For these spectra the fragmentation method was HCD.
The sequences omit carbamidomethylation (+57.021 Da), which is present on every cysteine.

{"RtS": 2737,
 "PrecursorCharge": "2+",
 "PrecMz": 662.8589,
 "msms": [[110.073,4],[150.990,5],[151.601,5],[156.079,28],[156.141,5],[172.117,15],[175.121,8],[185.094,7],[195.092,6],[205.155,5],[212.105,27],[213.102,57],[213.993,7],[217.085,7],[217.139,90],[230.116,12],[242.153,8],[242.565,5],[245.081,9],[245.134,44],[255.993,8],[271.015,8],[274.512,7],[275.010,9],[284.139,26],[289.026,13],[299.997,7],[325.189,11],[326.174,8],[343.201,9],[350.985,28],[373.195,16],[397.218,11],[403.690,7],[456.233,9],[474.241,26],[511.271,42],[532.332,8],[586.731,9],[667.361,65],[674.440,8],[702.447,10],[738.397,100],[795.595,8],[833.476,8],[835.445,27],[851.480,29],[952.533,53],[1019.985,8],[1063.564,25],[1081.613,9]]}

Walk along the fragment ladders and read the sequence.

The precursor m/z of 662.8589 at charge 2+ translates to a neutral mass of 1323.703 Da.

From a start of water plus a proton (19.018), the y ions read from the C-terminal end:
y1 156.079: +137.061 = H
y2 213.102: +57.023 = G
y3 284.139: +71.037 = A
y4 397.218: +113.079 = L/I
y5 511.271: +114.053 = N
y(n) 667.361: +156.090 = a mass that would fit R, or G + V
y(n) 738.397: +71.036 = A
y(n) 851.480: +113.083 = L/I
y(n) 952.533: +101.053 = T
What remains between the final y ion and the whole peptide (MH+)? 372.18 = a gap consistent with W + W

From the N-terminus, the b series, with one proton (1.007) as its origin:
b2 245.134: +244.127 = a mass that would fit F + P, or L/I + M
b3 373.195: +128.061 = Q
b4 474.241: +101.046 = T

Combined: <gap 244.127>QTLA<gap 156.090>NLAGH. These steps give only the mass of each gap. Leu and Ile weigh the same, so both are written L.

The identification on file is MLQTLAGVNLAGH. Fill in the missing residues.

Gap 244.127 -> ML (244.125)
Gap 156.090 -> GV (156.090)
Calculated mass 1323.697 Da; observed 1323.703 Da.

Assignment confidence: 99%
Assignments: 156.079 -> y1 | 213.102 -> y2 | 284.139 -> y3 | 397.218 -> y4 | 511.271 -> y5 | 667.361 -> y7 | 738.397 -> y8 | 851.480 -> y9 | 952.533 -> y10 | 245.134 -> b2 | 373.195 -> b3 | 474.241 -> b4 | 195.092 -> y2-H2O | 1063.564 -> y11-NH3 | 456.233 -> b4-H2O | 217.139 -> a2 | 212.105 -> int. QT-H2O | 230.116 -> int. QT | 242.153 -> int. LQ | 325.189 -> int. LQT-H2O | 343.201 -> int. LQT | 110.073 -> imm. H